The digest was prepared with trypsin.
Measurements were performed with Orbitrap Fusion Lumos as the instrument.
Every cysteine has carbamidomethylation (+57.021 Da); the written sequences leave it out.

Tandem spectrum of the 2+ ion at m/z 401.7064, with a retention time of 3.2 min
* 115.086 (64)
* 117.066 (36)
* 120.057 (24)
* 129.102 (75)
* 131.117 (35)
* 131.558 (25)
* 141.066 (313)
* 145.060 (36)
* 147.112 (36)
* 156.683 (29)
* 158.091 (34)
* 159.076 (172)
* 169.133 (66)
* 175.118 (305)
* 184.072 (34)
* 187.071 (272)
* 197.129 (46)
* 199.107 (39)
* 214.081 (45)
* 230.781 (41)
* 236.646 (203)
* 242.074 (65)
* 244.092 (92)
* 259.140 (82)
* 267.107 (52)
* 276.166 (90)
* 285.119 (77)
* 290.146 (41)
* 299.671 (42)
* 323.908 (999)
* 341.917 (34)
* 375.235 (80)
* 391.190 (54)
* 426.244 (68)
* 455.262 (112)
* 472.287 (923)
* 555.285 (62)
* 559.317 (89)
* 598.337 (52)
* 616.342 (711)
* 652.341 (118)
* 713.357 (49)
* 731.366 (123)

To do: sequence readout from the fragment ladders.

Neutral precursor mass: 801.398 Da, from m/z 401.7064 at charge 2+.

Take water plus a proton (19.018) as the start and read the y series from the C-terminus:
y1 175.118: +156.100 = R
y2 276.166: +101.048 = T
y3 375.235: +99.069 = V
y4 472.287: +97.052 = P
y5 559.317: +87.030 = S
y6 616.342: +57.025 = G
y7 731.366: +115.024 = D
Difference between MH+ and the last y ion: 71.04 = A

We read the b series from the N-terminus, starting from a proton (1.007):
b? 187.071: +186.064 = tentatively W, or A + D, or E + G, order unknown
b? 244.092: +57.021 = G

The peptide in the match is ADGSPVTR, at 801.398 Da by calculation.

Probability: 99%
Identified fragments:
- 117.07: internal-GS-CO
- 145.06: internal-GS
- 158.09: y1-NH3
- 159.08: a2
- 169.13: internal-PV-CO
- 175.12: y1
- 187.07: b2
- 197.13: internal-PV
- 236.65: y4^2+
- 244.09: b3
- 259.14: y2-NH3
- 276.17: y2
- 299.67: y6-H2O^2+
- 375.24: y3
- 455.26: y4-NH3
- 472.29: y4
- 559.32: y5
- 616.34: y6
- 713.36: y7-H2O
- 731.37: y7